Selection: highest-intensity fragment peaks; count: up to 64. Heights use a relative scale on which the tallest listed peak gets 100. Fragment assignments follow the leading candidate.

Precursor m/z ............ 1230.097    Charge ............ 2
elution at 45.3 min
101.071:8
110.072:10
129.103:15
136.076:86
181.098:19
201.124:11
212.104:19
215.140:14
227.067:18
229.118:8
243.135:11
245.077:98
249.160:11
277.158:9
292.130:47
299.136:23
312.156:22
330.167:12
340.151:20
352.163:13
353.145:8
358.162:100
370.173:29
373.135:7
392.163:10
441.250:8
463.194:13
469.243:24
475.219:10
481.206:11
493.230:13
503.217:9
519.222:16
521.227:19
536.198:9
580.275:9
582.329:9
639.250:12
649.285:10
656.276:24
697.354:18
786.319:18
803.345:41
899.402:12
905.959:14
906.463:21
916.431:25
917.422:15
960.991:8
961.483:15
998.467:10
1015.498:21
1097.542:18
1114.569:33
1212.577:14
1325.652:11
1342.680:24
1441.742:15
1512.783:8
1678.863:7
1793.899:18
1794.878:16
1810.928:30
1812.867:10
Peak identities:
b3: 358.162
b2: 245.077
imm Y: 136.076
int. YQ: 292.130
y6: 803.345
y9: 1114.569
y16: 1810.928
int. PNSA: 370.173
y7: 916.431
y5: 656.276
y11: 1342.680
int. PNSAV: 469.243
int. PNS: 299.136
y8: 1015.498
y16^2 iso1: 906.463
b3-H2O: 340.151
b4: 521.227
int. PN: 212.104
y16-NH3: 1793.899
y6-NH3: 786.319
y9-NH3: 1097.542
b2-H2O: 227.067
y4: 519.222
y17-NH3^2: 961.483
y12: 1441.742
y16^2: 905.959
a4: 493.230
y7-NH3: 899.402
a3: 330.167
y5-NH3: 639.250
int. IY-CO: 249.160
int. DI-CO: 201.124
y11-NH3: 1325.652
b5: 649.285
imm H: 110.072
y8-NH3: 998.467
b4-H2O: 503.217
int. PNSAVL: 582.329
int. IY: 277.158
imm Q: 101.071
y13: 1512.783
int. DI: 229.118
y17-H2O^2: 960.991
Leading candidate: EDIYQPNSAVLDVVIFHRDDN (confident)
Formula: C108H163N29O37
Matched intensity: 79%
Bond coverage: 13 of 20
Source protein: Allergen Cr-PI (LOC103514781, A0A1S4EI64)
Taxon: Diaphorina citri
Order not fixed by the main ion series: E1-D2, P6-S8, L11-D12, R18-N21

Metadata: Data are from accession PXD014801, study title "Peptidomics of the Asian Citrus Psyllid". The sample originates from Diaphorina citri. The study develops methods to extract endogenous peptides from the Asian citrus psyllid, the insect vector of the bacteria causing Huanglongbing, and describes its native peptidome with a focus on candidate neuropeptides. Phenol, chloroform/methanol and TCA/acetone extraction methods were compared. These are peptides measured without any protease digest. The spectra were recorded on Orbitrap Fusion Lumos.